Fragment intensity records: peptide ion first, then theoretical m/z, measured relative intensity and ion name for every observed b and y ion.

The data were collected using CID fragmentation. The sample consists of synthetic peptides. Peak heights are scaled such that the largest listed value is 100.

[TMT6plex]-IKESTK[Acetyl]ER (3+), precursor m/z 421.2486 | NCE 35
152.584 : 3% "y2²⁺",
175.119 : 50% "y1",
236.178 : 6% "b2²⁺",
237.637 : 6% "y3²⁺",
288.161 : 16% "y4²⁺",
300.700 : 62% "b3²⁺",
304.162 : 40% "y2",
331.677 : 15% "y5²⁺",
343.254 : 95% "b1",
344.216 : 100% "b4²⁺",
394.739 : 45% "b5²⁺",
396.198 : 38% "y6²⁺",
460.246 : 26% "y7²⁺",
471.349 : 59% "b2",
474.267 : 74% "y3",
479.792 : 29% "b6²⁺",
544.313 : 50% "b7²⁺",
575.315 : 51% "y4",
600.392 : 19% "b3",
662.347 : 46% "y5",
687.424 : 10% "b4",
788.472 : 2% "b5",
791.389 : 6% "y6",
919.484 : 1% "y7"

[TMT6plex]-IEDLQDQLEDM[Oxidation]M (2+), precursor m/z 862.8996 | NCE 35
297.094 : 9% "y2",
343.254 : 9% "b1",
412.121 : 27% "y3",
472.297 : 14% "b2",
541.163 : 16% "y4",
587.324 : 14% "b3",
654.247 : 39% "y5",
700.408 : 27% "b4",
782.306 : 18% "y6",
828.466 : 80% "b5",
897.333 : 30% "y7",
943.493 : 30% "b6",
1025.391 : 16% "y8",
1071.552 : 86% "b7",
1138.475 : 5% "y9",
1184.636 : 100% "b8",
1253.502 : 5% "y10",
1313.679 : 80% "b9",
1382.545 : 5% "y11",
1428.706 : 25% "b10"

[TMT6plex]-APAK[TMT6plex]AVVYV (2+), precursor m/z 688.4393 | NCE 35
281.150 : 1% "y2",
301.207 : 12% "b1",
413.781 : 5% "b4²⁺",
449.300 : 15% "b5²⁺",
498.834 : 44% "b6²⁺",
538.339 : 2% "y8²⁺",
548.368 : 100% "b7²⁺",
629.900 : 53% "b8²⁺",
897.592 : 1% "b5",
907.581 : 1% "y6",
996.661 : 3% "b6",
1075.671 : 22% "y8",
1095.729 : 2% "b7"

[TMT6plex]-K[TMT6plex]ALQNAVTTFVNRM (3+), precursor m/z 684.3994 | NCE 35
294.218 : 5% "b1²⁺",
329.736 : 9% "b2²⁺",
386.278 : 13% "b3²⁺",
420.202 : 3% "y3",
434.721 : 1% "y7²⁺",
450.308 : 15% "b4²⁺",
484.255 : 1% "y8²⁺",
507.329 : 59% "b5²⁺",
519.271 : 9% "y4",
519.774 : 3% "y9²⁺",
542.848 : 100% "b6²⁺",
587.428 : 5% "b1",
592.382 : 63% "b7²⁺",
640.824 : 89% "y11²⁺",
642.906 : 24% "b8²⁺",
658.465 : 4% "b2",
666.339 : 18% "y5",
693.429 : 7% "b9²⁺",
767.387 : 23% "y6",
771.549 : 5% "b3",
816.498 : 10% "b11²⁺",
868.435 : 52% "y7",
873.519 : 4% "b12²⁺",
899.608 : 5% "b4",
967.503 : 24% "y8",
1013.651 : 1% "b5",
1038.540 : 7% "y9",
1084.688 : 2% "b6",
1152.583 : 8% "y10",
1183.756 : 2% "b7",
1280.642 : 5% "y11"

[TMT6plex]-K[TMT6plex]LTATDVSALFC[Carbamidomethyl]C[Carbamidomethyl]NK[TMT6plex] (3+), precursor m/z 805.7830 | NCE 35
376.276 : 10% "y1",
401.284 : 2% "b3²⁺",
405.694 : 7% "y4²⁺",
436.802 : 2% "b4²⁺",
479.228 : 6% "y5²⁺",
487.326 : 4% "b5²⁺",
490.319 : 12% "y2",
535.770 : 5% "y6²⁺",
544.839 : 46% "b6²⁺",
571.288 : 2% "y7²⁺",
587.428 : 2% "b1",
594.374 : 32% "b7²⁺",
614.804 : 2% "y8²⁺",
637.890 : 34% "b8²⁺",
650.349 : 32% "y3",
664.339 : 36% "y9²⁺",
673.408 : 100% "b9²⁺",
700.512 : 2% "b2",
721.852 : 2% "y10²⁺",
729.950 : 82% "b10²⁺",
772.376 : 3% "y11²⁺",
810.380 : 21% "y4",
872.597 : 2% "b4",
883.500 : 20% "b12²⁺",
957.448 : 51% "y5",
963.515 : 7% "b13²⁺",
973.645 : 1% "b5",
1020.537 : 11% "b14²⁺",
1070.532 : 14% "y6",
1088.672 : 4% "b6",
1141.570 : 7% "y7",
1187.740 : 4% "b7",
1228.602 : 10% "y8",
1274.772 : 3% "b8",
1327.670 : 8% "y9",
1345.809 : 4% "b9",
1458.893 : 6% "b10",
1605.962 : 3% "b11"

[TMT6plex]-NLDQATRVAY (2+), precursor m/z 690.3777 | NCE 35
253.118 : 1% "y2",
344.213 : 12% "b1",
457.297 : 9% "b2",
508.288 : 3% "y4",
514.788 : 33% "b7²⁺",
564.322 : 13% "b8²⁺",
572.324 : 100% "b3",
599.841 : 42% "b9²⁺",
609.336 : 51% "y5",
680.373 : 4% "y6",
700.383 : 9% "b4",
771.420 : 13% "b5",
808.431 : 86% "y7",
872.468 : 6% "b6",
923.458 : 12% "y8",
1036.542 : 9% "y9"

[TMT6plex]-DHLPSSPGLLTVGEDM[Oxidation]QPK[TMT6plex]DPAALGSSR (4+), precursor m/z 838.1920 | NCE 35
345.197 : 2% "b1",
406.204 : 6% "y4",
433.732 : 5% "b6²⁺",
482.256 : 7% "b2",
510.769 : 15% "b8²⁺",
519.289 : 6% "y5",
567.311 : 53% "b9²⁺",
573.296 : 2% "y14³⁺",
590.326 : 9% "y6",
595.340 : 28% "b3",
615.854 : 3% "y10²⁺",
623.853 : 78% "b10²⁺",
635.318 : 6% "y16³⁺",
661.363 : 2% "y7",
664.380 : 34% "y11²⁺",
668.340 : 11% "y17³⁺",
674.377 : 34% "b11²⁺",
702.023 : 9% "y18³⁺",
723.911 : 23% "b12²⁺",
728.409 : 7% "y12²⁺",
739.718 : 8% "y19³⁺",
752.422 : 29% "b13²⁺",
758.416 : 29% "y8",
777.412 : 3% "y20³⁺",
779.425 : 5% "b5",
801.927 : 16% "y13²⁺",
816.943 : 28% "b14²⁺",
826.442 : 7% "b19³⁺",
828.770 : 31% "y22³⁺",
859.441 : 13% "y14²⁺",
864.784 : 20% "b20³⁺",
866.457 : 16% "b6",
873.442 : 5% "y9",
874.457 : 13% "b15²⁺",
897.135 : 1% "b21³⁺",
919.143 : 38% "y25³⁺",
920.814 : 22% "b22³⁺",
923.962 : 33% "y15²⁺",
944.493 : 18% "b23³⁺",
947.975 : 5% "b16²⁺",
952.473 : 95% "y16²⁺",
956.837 : 2% "y26³⁺",
982.188 : 16% "b24³⁺",
1002.007 : 37% "y17²⁺",
1002.524 : 39% "y27³⁺",
1012.004 : 17% "b17²⁺",
1020.531 : 7% "b8",
1030.206 : 3% "b26³⁺",
1052.531 : 100% "y18²⁺",
1059.216 : 1% "b27³⁺",
1060.530 : 1% "b18²⁺",
1109.073 : 36% "y19²⁺",
1133.615 : 6% "b9",
1165.615 : 6% "y20²⁺",
1194.125 : 7% "y21²⁺",
1242.652 : 9% "y22²⁺",
1246.699 : 7% "b10",
1286.168 : 1% "y23²⁺",
1296.673 : 2% "b20²⁺",
1329.684 : 2% "y24²⁺",
1347.747 : 2% "b11",
1378.210 : 1% "y25²⁺",
1446.815 : 3% "b12"

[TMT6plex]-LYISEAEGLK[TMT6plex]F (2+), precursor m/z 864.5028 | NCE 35
343.254 : 20% "b1",
506.318 : 30% "b2",
523.344 : 16% "y2",
611.848 : 1% "y9²⁺",
619.402 : 22% "b3",
636.428 : 6% "y3",
693.450 : 30% "y4",
706.434 : 10% "b4",
781.963 : 99% "b10²⁺",
822.492 : 13% "y5",
835.476 : 100% "b5",
893.529 : 23% "y6",
906.513 : 13% "b6",
1022.572 : 11% "y7",
1035.556 : 24% "b7",
1092.578 : 10% "b8",
1109.604 : 43% "y8",
1205.661 : 11% "b9",
1222.688 : 23% "y9",
1385.751 : 24% "y10"

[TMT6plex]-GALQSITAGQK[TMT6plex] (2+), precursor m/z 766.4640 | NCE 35
287.192 : 10% "b1",
358.229 : 29% "b2",
376.276 : 31% "y1",
471.313 : 33% "b3",
504.334 : 10% "y2",
561.356 : 56% "y3",
599.371 : 54% "b4",
632.393 : 34% "y4",
686.403 : 42% "b5",
733.441 : 100% "y5",
799.488 : 37% "b6",
846.525 : 20% "y6",
900.535 : 29% "b7",
933.557 : 59% "y7",
971.572 : 23% "b8",
1028.594 : 10% "b9",
1061.615 : 28% "y8",
1156.652 : 25% "b10",
1174.699 : 34% "y9",
1245.736 : 8% "y10"

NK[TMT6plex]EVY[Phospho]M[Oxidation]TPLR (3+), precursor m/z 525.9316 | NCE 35
175.119 : 13% "y1",
193.132 : 1% "y3²⁺",
236.658 : 16% "b2²⁺",
288.203 : 3% "y2",
301.179 : 39% "b3²⁺",
317.173 : 2% "y5²⁺",
350.713 : 35% "b4²⁺",
385.256 : 31% "y3",
438.688 : 14% "y6²⁺",
472.308 : 89% "b2",
486.303 : 31% "y4",
488.222 : 100% "y7²⁺",
545.746 : 11% "b6²⁺",
552.743 : 23% "y8²⁺",
596.270 : 14% "b7²⁺",
601.351 : 76% "b3",
633.339 : 19% "y5",
644.796 : 3% "b8²⁺",
700.419 : 13% "b4",
701.338 : 8% "b9²⁺",
731.372 : 2% "y9²⁺",
876.369 : 76% "y6",
943.449 : 2% "b5",
975.437 : 13% "y7",
1104.479 : 1% "y8"

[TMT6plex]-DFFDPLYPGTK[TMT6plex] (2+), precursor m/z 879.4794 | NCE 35
345.197 : 4% "b1",
376.276 : 3% "y1",
477.323 : 2% "y2",
492.266 : 4% "b2",
534.345 : 2% "y3",
631.398 : 55% "y4",
639.334 : 6% "b3",
754.361 : 100% "b4",
794.461 : 10% "y5",
851.414 : 2% "b5",
964.498 : 9% "b6",
1004.598 : 73% "y7",
1119.625 : 4% "y8",
1127.561 : 21% "b7",
1266.693 : 2% "y9",
1413.762 : 2% "y10"

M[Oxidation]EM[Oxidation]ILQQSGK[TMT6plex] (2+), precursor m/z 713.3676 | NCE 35
277.085 : 10% "b2",
376.276 : 23% "y1",
424.121 : 27% "b3",
433.297 : 53% "y2",
445.269 : 10% "y6²⁺",
501.811 : 7% "y7²⁺",
520.329 : 83% "y3",
537.205 : 37% "b4",
575.329 : 23% "y8²⁺",
648.388 : 87% "y4",
650.289 : 73% "b5",
776.446 : 100% "y5",
778.347 : 47% "b6",
889.530 : 73% "y6",
906.406 : 27% "b7",
993.438 : 17% "b8",
1002.615 : 23% "y7",
1050.459 : 7% "b9",
1149.650 : 7% "y8"

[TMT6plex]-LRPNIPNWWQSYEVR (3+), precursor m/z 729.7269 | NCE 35
274.187 : 24% "y2",
343.254 : 5% "b1",
355.729 : 7% "b4²⁺",
403.230 : 2% "y3",
412.271 : 3% "b5²⁺",
460.798 : 5% "b6²⁺",
484.235 : 2% "y7²⁺",
499.355 : 3% "b2",
517.819 : 15% "b7²⁺",
566.293 : 6% "y4",
577.275 : 2% "y8²⁺",
596.408 : 18% "b3",
610.859 : 15% "b8²⁺",
634.296 : 3% "y9²⁺",
653.325 : 25% "y5",
682.823 : 6% "y10²⁺",
703.898 : 22% "b9²⁺",
710.451 : 20% "b4",
739.365 : 1% "y11²⁺",
767.928 : 28% "b10²⁺",
781.384 : 26% "y6",
796.386 : 7% "y12²⁺",
811.444 : 22% "b11²⁺",
823.535 : 15% "b5",
844.913 : 2% "y13²⁺",
892.975 : 15% "b12²⁺",
920.588 : 2% "b6",
922.963 : 10% "y14²⁺",
957.497 : 100% "b13²⁺",
967.463 : 29% "y7",
1007.031 : 13% "b14²⁺",
1034.631 : 12% "b7",
1153.542 : 9% "y8",
1220.710 : 8% "b8",
1267.585 : 4% "y9",
1364.638 : 8% "y10",
1406.789 : 3% "b9"